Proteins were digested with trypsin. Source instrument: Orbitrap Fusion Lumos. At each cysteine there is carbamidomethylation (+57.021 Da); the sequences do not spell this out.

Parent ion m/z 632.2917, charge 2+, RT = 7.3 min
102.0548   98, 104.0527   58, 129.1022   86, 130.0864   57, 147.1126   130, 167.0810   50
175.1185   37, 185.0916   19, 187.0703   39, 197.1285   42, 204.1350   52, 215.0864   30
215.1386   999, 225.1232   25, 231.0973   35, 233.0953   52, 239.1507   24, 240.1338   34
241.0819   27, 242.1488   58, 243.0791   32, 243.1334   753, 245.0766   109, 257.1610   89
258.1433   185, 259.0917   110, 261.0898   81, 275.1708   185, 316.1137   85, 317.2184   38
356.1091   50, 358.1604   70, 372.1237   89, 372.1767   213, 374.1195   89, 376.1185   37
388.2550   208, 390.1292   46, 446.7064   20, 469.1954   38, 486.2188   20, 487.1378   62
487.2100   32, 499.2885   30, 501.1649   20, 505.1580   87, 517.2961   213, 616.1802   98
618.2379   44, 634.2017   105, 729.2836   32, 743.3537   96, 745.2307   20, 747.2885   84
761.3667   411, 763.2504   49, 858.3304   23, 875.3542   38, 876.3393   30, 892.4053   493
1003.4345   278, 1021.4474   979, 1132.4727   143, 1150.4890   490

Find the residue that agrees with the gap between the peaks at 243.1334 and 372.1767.
With a residue mass of 129.0426, glutamate (E) matches the gap of 129.0433.

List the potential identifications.
IEEMEDELQK (confident)

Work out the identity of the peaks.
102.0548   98 Imm-E, 104.0527   58 Imm-M, 129.1022   86 y1-18, 130.0864   57 y1-17, 147.1126   130 y1, 167.0810   50 n/a
175.1185   37 n/a, 185.0916   19 n/a, 187.0703   39 n/a, 197.1285   42 n/a, 204.1350   52 n/a, 215.0864   30 n/a
215.1386   999 a2, 225.1232   25 b2-18, 231.0973   35 internal EE-28, 233.0953   52 internal EM-28, 239.1507   24 n/a, 240.1338   34 n/a
241.0819   27 internal EE-18, 242.1488   58 internal LQ, 243.0791   32 internal EM-18, 243.1334   753 b2, 245.0766   109 internal ED, 257.1610   89 y2-18
258.1433   185 y2-17, 259.0917   110 internal EE, 261.0898   81 internal EM, 275.1708   185 y2, 316.1137   85 n/a, 317.2184   38 n/a
356.1091   50 internal EDE-18, 358.1604   70 internal DEL, 372.1237   89 internal EEM-18, 372.1767   213 b3, 374.1195   89 internal EDE, 376.1185   37 internal MED
388.2550   208 y3, 390.1292   46 internal EEM, 446.7064   20 y7^2, 469.1954   38 n/a, 486.2188   20 internal DELQ, 487.1378   62 n/a
487.2100   32 n/a, 499.2885   30 y4-18, 501.1649   20 n/a, 505.1580   87 internal EMED, 517.2961   213 y4, 616.1802   98 n/a
618.2379   44 n/a, 634.2017   105 n/a, 729.2836   32 n/a, 743.3537   96 y6-18, 745.2307   20 n/a, 747.2885   84 b6
761.3667   411 y6, 763.2504   49 n/a, 858.3304   23 n/a, 875.3542   38 n/a, 876.3393   30 n/a, 892.4053   493 y7
1003.4345   278 y8-18, 1021.4474   979 y8, 1132.4727   143 y9-18, 1150.4890   490 y9

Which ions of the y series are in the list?
y1, y2, y3, y4, y6, y7, y8 and y9.